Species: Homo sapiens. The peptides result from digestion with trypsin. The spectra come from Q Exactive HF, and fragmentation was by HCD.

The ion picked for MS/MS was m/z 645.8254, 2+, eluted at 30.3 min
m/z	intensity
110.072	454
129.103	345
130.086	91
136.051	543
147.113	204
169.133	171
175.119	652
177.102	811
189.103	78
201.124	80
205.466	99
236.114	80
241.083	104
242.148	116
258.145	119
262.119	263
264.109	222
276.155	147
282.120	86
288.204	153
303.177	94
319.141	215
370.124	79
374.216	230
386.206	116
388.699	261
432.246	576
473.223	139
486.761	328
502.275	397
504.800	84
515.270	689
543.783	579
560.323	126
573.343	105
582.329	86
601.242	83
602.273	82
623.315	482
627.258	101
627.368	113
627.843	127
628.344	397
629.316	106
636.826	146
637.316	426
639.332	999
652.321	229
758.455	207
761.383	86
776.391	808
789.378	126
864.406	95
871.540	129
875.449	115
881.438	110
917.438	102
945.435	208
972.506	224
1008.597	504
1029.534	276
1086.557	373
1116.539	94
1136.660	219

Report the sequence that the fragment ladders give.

Precursor record: m/z 645.8254 | charge 2+ | neutral mass 1289.636 Da.

y ions in order from the C-terminus, measured from water plus a proton (19.018):
y1 175.119: +156.101 = R
y2 303.177: +128.058 = Q
y3 374.216: +71.039 = A
y4 502.275: +128.059 = Q
y5 639.332: +137.057 = H
y6 776.391: +137.059 = H
y8 972.506: +196.115 = a gap that may be P + V (this step gives no order)
y9 1029.534: +57.028 = G
y10 1086.557: +57.023 = G
From the final y ion to the full peptide (MH+): 204.09 = F with the terminal +57.02

b series (read from the N-terminus; start 1.007, a proton):
b2 262.119: +261.112 = a gap that may be F + N (this step gives no order)
b3 319.141: +57.022 = G
b(n) 652.321: +333.180 = an open gap
b(n) 789.378: +137.057 = H
b(n) 917.438: +128.060 = Q
b(n) 1116.539: +199.101 = a gap that may be A + Q (this step gives no order)
Going from the last b ion to the whole peptide (MH+ minus water): 156.09 = R

These singly charged ions give only part of the sequence: [Carbamidomethyl]-FGG[196.115]HHQAQR.

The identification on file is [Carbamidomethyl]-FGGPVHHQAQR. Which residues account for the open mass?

196.115 Da is PV, whose residues add up to 196.121.
Its calculated mass is 1289.638 Da, and the precursor gives 1289.636.

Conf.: 90%
Annotated peaks:
- y5, 639.332
- a1, 177.102
- y6, 776.391
- y1, 175.119
- y10++, 543.783
- Imm-H, 110.072
- prec-NH3++, 637.316
- y4, 502.275
- y10, 1086.557
- y8++, 486.761
- y9, 1029.534
- b2, 262.119
- y6++, 388.699
- y3, 374.216
- b6, 652.321
- y8, 972.506
- b3, 319.141
- prec-H2O++, 636.826
- b7, 789.378
- b8, 917.438
- b10, 1116.539
- y2, 303.177
- a7, 761.383